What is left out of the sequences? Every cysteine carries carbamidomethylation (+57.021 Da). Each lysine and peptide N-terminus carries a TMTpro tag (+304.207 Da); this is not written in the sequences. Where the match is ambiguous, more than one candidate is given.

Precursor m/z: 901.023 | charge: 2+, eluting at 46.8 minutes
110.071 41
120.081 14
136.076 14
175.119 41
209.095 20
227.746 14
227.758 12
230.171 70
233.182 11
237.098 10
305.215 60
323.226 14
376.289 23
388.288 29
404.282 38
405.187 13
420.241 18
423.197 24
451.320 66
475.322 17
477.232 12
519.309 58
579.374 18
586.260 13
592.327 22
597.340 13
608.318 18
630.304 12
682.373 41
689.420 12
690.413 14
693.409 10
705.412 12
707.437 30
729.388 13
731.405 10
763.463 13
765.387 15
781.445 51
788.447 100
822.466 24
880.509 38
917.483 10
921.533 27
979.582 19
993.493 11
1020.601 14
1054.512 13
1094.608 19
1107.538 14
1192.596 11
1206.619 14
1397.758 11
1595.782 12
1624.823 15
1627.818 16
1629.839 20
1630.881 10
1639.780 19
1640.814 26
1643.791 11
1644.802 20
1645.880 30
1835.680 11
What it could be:
* VDYVVVDQQK | confident, 99%
Modified residues: only the fixed ones
Formula: C69[13C]14H135N15[15N]4O24
Calculated monoisotopic mass: 1800.0278 Da
Share of listed intensity explained: 40%
Backbone bonds with an ion: 9 of 9
Taxon: Homo sapiens
Stretches of unproven order: none
Marked peaks: 136.076: Y immonium, 305.215: cleaved tag, 376.289: a1, 404.282: b1, 451.320: y1, 477.232: int(DYVV), 519.309: b2, 579.374: y2, 682.373: b3, 690.413: y3-NH3, 707.437: y3, 781.445: b4, 822.466: y4, 880.509: b5, 921.533: y5, 979.582: b6, 1020.601: y6, 1094.608: b7, 1397.758: y9

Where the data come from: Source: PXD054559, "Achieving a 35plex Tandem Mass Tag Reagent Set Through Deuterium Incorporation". Source species: Homo sapiens. Experimental condition: material: cells. The enzyme used for digestion was trypsin. Tandem mass spectra were obtained by HCD.